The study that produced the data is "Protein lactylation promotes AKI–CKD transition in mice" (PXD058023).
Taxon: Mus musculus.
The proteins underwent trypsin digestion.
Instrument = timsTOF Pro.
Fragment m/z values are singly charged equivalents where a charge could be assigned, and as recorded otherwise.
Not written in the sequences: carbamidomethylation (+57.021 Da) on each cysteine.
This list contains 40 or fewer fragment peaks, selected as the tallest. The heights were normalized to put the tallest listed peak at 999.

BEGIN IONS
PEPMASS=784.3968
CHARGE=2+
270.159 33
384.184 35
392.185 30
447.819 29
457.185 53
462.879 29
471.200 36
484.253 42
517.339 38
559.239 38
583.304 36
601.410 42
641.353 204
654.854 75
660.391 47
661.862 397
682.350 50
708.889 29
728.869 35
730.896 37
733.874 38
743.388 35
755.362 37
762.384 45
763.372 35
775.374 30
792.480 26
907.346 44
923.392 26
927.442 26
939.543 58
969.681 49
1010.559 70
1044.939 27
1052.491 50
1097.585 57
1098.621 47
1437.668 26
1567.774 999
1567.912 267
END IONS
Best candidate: MNPQSAFFQGKLK[Lactyl]
Match probability: 40%
Alternative assignments: MNPQSAFFQGK[Lactyl]LK (confidence 35%)
Too few site-determining ions to place the modification firmly.
Observed mass: 1566.779 Da
Peak assignments for the first candidate: 384.184 (int PQSA), 471.200 (b4+), 517.339 (y4+), 661.862 (y11++), 923.392 (b8+), 939.543 (y7+), 1010.559 (y8+), 1097.585 (y9+)